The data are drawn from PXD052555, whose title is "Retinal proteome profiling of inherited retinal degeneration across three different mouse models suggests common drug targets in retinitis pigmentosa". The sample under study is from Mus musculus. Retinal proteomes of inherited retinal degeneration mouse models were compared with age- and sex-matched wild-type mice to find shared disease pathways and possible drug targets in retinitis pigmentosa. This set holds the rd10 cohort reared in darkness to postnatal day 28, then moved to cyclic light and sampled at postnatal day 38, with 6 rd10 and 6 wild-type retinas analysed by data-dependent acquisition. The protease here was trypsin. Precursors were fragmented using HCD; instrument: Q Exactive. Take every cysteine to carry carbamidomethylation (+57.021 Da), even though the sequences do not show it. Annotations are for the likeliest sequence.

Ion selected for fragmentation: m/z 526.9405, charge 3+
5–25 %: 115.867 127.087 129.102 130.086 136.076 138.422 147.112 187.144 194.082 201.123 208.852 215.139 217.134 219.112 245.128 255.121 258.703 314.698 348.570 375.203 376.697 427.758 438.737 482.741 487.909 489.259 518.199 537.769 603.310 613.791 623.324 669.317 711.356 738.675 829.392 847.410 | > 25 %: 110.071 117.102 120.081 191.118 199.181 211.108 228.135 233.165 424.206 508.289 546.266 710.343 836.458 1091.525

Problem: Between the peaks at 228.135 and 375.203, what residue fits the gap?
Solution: The peaks are 147.068 apart, matching phenylalanine (F) with residue mass 147.068.

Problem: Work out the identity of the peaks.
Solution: 508.289 (y4) | 623.324 (y5 +D) | 710.343 (y6 +S) | 847.410 (y7 +H) | 424.206 (y7++) | 1091.525 (y9 +PF) | 546.266 (y9++) | 228.135 (b2 +VQ) | 375.203 (b3 +F) | 829.392 (y7-H2O) | 211.108 (b2-NH3) | 217.134 (int(PF-CO)) | 245.128 (int(PF)) | 110.071 (H immonium) | 120.081 (F immonium) | 136.076 (Y immonium)

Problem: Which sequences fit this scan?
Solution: VQFIPFHSDLGYR
Confidence: 0.99